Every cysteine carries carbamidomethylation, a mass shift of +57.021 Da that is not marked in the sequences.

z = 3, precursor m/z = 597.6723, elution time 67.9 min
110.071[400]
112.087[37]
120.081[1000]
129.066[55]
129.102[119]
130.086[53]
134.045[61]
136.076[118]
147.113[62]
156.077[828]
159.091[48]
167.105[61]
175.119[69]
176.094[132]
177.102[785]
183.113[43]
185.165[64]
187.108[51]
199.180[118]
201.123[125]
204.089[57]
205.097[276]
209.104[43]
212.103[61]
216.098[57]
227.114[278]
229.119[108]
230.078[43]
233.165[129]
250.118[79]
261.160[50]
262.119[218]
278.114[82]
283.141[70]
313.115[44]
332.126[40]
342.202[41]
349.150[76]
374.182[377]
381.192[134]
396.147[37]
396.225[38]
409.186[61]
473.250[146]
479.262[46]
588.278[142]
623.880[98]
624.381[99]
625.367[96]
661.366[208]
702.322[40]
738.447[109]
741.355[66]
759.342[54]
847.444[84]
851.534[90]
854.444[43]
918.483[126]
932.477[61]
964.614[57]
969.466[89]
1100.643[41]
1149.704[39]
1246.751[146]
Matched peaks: 147.113 [y1] | 625.367 [y5] | 738.447 [y6] | 851.534 [y7] | 964.614 [y8] | 1149.704 [y10] | 1246.751 [y11] | 623.880 [y11^2+] | 229.119 [b2] | 129.102 [y1-H2O] | 130.086 [y1-NH3] | 201.123 [a2] | 110.071 [H immonium] | 624.381 [y11^2+ M+1]
Ranked matches:
- IDNTTPNALIIHDLLK (confidence 99%)
Modified residues: none; Calculated mass: 1789.9938 Da; Explained intensity: 19%; Bond coverage: 8 of 15; Observed mass: 1789.995 Da; Residues the ladder does not order: I1-D2, N3-T5, N7-A8, H12-L15

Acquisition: Digest: trypsin. Instrument = Orbitrap Exploris 480; fragmentation = HCD.